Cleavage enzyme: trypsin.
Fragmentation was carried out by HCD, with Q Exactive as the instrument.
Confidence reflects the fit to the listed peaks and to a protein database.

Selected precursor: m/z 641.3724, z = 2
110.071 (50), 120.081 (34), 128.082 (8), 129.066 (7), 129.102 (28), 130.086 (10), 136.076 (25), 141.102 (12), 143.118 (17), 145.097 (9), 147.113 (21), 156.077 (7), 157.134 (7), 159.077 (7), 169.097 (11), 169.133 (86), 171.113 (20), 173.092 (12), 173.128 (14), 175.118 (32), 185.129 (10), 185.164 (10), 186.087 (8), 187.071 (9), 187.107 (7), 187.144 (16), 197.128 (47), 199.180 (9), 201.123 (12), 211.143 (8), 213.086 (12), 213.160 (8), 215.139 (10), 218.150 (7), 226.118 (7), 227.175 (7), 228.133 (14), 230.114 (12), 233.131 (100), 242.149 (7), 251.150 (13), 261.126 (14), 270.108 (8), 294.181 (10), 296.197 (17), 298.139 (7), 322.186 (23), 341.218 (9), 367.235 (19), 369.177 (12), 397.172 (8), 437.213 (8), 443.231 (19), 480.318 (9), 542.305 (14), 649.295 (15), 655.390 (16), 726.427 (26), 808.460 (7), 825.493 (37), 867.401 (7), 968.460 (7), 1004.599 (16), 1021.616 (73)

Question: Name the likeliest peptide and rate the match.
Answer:
1. M[Oxidation]IPVVALVGRPN	near certain

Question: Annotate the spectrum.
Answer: 197.128 [b_2-CH4SO+], 213.086 [y_2-NH3+], 230.114 [y_2+], 233.131 [a_2+], 261.126 [b_2+], 294.181 [b_3-CH4SO+], 296.197 [internal PVV], 341.218 [internal ALVG], 367.235 [internal PVVA], 480.318 [internal PVVAL], 542.305 [y_5+], 655.390 [y_6+], 726.427 [y_7+], 808.460 [y_8-NH3+], 825.493 [y_8+], 1004.599 [y_10-NH3+], 1021.616 [y_10+]

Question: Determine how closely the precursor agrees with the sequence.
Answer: Error +2.2 ppm vs. calculated m/z 641.3710.

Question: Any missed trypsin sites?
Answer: None were missed.

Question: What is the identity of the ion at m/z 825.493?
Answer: m/z 825.493 is y_8+: the last 8 residues (VALVGRPN), charge 1+.